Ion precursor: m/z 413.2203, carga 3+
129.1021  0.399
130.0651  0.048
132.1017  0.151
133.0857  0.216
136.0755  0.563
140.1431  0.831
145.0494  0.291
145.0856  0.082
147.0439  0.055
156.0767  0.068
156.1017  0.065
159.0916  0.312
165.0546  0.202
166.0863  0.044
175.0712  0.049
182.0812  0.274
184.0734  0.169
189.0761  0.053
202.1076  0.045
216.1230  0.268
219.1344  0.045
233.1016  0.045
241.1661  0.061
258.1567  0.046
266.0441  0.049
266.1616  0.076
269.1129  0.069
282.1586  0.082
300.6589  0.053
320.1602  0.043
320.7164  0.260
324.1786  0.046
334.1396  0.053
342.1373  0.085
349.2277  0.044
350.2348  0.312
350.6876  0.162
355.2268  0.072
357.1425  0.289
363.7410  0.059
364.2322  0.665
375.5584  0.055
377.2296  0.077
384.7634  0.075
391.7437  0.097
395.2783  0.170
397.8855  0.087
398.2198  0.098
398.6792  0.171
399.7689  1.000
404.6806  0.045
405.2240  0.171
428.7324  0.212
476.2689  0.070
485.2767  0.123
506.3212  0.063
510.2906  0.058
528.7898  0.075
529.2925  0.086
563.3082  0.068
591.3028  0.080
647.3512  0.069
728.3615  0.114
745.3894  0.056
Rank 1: RTFWHKISY (confident, 99%)
Theoretical neutral mass: 1236.6404 Da | Bond coverage: 7 of 8 | Species: Homo sapiens | Precursor neutral mass: 1236.639 Da
Interpreted peaks:
136.0755	imm. Y
159.0916	imm. W
182.0812	y1
258.1567	b2
269.1129	y2
324.1786	y5^2+
377.2296	a3
405.2240	b3
428.7324	b6^2+
476.2689	b7-H2O^2+
485.2767	b7^2+
510.2906	y4
528.7898	b8^2+
529.2925	b8^2+ isotope
563.3082	a4
591.3028	b4
647.3512	y5
728.3615	b5

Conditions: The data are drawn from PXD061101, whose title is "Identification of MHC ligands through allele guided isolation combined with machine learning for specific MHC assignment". This sample is of Homo sapiens origin. Conditions of this sample: strain: LP-1; material: cell line MHC class I immunopeptides; extract: 35% acetonitrile C18 elution. Data were acquired on peptides that had not been treated with a protease. How were the spectra acquired? On Q Exactive, using HCD.